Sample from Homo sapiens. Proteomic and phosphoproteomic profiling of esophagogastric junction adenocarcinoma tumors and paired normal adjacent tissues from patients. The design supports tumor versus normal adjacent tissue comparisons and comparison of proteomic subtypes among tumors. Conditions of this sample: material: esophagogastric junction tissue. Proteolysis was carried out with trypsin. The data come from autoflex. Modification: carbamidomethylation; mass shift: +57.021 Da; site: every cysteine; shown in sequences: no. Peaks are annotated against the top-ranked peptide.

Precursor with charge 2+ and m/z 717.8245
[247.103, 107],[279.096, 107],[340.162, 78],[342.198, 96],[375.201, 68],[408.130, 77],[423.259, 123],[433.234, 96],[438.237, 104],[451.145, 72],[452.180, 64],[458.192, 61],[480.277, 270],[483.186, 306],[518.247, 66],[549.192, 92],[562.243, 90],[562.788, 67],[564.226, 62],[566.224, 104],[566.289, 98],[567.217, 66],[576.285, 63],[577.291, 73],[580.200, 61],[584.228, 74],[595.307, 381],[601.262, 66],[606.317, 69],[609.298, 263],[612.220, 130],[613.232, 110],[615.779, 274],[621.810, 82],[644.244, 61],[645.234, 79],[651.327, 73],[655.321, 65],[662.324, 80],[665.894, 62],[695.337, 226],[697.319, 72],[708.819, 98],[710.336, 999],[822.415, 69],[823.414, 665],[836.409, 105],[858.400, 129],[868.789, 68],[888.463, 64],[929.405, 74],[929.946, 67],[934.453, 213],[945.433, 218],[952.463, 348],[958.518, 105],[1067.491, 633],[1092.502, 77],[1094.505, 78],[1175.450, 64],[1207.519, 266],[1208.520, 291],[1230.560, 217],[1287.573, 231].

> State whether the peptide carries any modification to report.
Yes, list deamidation on N8.

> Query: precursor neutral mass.
A neutral mass of 1433.634 Da follows from (m/z − 1.00728) × 2.

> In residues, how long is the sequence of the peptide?
It contains 12 residues.

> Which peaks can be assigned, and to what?
  710.336 y(6)
  823.414 y(7)
  1067.491 y(9)
  595.307 y(5)
  952.463 y(8)
  483.186 b(4)
  615.779 y(10)²⁺
  480.277 y(4)
  1287.573 y(11)
  1230.560 y(10)
  934.453 y(8)-H2O
  612.220 b(5)
  423.259 y(3)
  279.096 internal YD
  708.819 precursor-H2O²⁺
  340.162 a(3)
  451.145 internal DN(deam)GY
  1175.450 b(10)

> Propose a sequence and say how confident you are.
* FGYDEIDN(deam)GYLK	confident